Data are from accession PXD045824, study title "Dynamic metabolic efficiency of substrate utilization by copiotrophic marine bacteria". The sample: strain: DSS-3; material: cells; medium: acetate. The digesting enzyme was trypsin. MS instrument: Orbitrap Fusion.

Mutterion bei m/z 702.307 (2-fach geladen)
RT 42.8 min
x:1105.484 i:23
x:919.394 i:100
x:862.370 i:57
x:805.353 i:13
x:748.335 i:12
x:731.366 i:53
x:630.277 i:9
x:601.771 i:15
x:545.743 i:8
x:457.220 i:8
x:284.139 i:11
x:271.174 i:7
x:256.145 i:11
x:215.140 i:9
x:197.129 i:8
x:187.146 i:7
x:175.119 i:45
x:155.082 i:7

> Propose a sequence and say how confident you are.
SGGPWGGGGSSGGGGNR, probability 99%

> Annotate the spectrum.
155.082 int(GP), 175.119 y1, 256.145 int(PW-CO), 284.139 int(PW), 601.771 y14++, 630.277 y15++, 748.335 y9, 805.353 y10, 862.370 y11, 919.394 y12, 1105.484 y13

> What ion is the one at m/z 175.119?
Identity of m/z 175.119: y1 - the last residue (R), charge 1+.

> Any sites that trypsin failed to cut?
Missed cleavages: none.

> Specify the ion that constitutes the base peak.
The m/z 919.394 peak is y12, meaning the last 12 residues (GGGGSSGGGGNR), charge 1+.